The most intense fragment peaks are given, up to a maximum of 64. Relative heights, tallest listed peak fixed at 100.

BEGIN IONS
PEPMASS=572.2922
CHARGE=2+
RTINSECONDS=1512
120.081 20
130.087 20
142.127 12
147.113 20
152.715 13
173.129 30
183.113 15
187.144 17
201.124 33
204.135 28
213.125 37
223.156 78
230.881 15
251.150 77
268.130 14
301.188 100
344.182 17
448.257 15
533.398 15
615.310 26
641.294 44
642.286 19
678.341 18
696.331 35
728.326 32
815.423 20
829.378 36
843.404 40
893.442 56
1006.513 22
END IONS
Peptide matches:
1. HLSQTEFPGK: 99%
Bond coverage: 7 of 9; From protein: Catalase (AO090701000158, Q2U962); Neutral mass: 1142.570 Da; Residues whose order the peaks leave open: S3-Q4, T5-E6
Annotation:
301.19 y3
223.16 a2
251.15 b2
893.44 y8
843.40 b7
696.33 b6
201.12 int(LS)
173.13 int(LS-CO)
204.14 y2
1006.51 y9
147.11 y1
130.09 y1-NH3
120.08 Imm-F
678.34 y6
448.26 y4
183.11 int(LS-H2O)

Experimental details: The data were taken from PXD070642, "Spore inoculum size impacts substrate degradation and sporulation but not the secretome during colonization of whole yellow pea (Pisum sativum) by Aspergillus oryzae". Organisms in this study: Lathyrus oleraceus and Aspergillus oryzae RIB40. Sample details: material: aqueous extract of colonized pea; time: 7 days; medium: whole yellow pea (solid-state fermentation). Cleaved with trypsin. Instrument used: Orbitrap Exploris 480.